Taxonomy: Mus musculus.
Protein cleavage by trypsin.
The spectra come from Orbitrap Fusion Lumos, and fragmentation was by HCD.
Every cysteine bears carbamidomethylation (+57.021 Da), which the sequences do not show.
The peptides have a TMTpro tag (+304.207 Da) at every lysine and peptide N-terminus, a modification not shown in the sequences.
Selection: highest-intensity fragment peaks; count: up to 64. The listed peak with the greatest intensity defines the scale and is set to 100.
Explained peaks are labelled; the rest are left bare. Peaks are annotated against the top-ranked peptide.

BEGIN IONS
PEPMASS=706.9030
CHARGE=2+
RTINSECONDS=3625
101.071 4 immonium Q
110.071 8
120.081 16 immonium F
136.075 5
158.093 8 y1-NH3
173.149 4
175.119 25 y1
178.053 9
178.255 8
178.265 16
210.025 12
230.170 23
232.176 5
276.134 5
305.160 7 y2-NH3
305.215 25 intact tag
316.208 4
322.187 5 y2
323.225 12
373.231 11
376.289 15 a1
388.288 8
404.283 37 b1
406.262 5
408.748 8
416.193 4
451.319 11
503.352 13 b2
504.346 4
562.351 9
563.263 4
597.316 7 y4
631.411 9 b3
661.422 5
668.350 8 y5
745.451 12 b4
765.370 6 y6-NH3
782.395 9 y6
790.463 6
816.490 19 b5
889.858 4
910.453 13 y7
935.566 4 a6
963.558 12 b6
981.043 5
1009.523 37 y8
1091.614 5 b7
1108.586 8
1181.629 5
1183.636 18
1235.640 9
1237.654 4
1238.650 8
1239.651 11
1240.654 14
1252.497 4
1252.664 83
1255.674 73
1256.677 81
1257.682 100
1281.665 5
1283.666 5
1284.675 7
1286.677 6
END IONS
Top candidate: VVQNAFQFR, high, 99%
Mods: only the fixed ones
Formula: C59[13C]7H102N16[15N]2O16
Calculated mass: 1411.7897 Da
Error: +1.3 ppm
Intensity explained: 32%
Species: Mus musculus
Neutral mass: 1411.791 Da
Order taken from the database: none